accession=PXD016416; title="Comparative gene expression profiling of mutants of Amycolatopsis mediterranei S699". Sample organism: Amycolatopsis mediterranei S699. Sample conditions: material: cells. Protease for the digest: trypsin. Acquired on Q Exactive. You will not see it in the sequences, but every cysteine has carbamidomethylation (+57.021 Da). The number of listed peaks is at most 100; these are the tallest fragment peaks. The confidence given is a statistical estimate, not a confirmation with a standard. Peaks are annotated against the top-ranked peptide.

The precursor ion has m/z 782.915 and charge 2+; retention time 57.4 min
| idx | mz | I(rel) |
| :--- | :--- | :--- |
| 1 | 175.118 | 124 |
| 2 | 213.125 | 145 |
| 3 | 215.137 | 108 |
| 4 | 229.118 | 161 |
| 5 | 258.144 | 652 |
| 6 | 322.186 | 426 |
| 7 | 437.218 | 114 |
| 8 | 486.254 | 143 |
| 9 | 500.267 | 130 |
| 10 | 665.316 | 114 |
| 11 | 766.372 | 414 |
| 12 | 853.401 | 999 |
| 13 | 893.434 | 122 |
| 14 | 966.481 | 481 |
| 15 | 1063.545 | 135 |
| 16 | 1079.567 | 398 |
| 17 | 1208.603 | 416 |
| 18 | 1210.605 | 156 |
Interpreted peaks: [(175.118, "y1"), (322.186, "y2"), (437.218, "y3"), (665.316, "y5"), (766.372, "y6"), (853.401, "y7"), (966.481, "y8"), (1079.567, "y9"), (1208.603, "y10"), (258.144, "b3"), (486.254, "b5"), (215.137, "int. TI"), (229.118, "int. VE")]
Ranked matches:
1) SAVVELLSTIDDFR: 0.99
Calculated monoisotopic mass: 1563.8144 Da; Intensity explained: 87%; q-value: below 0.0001; From protein: Fur family transcriptional regulator (RAM_33910, A0A9R0UC04); Protein positions: 22-35; Species: Amycolatopsis mediterranei; Neutral mass: 1563.815 Da; Order not fixed by the main ion series: S1-V3, I10-D11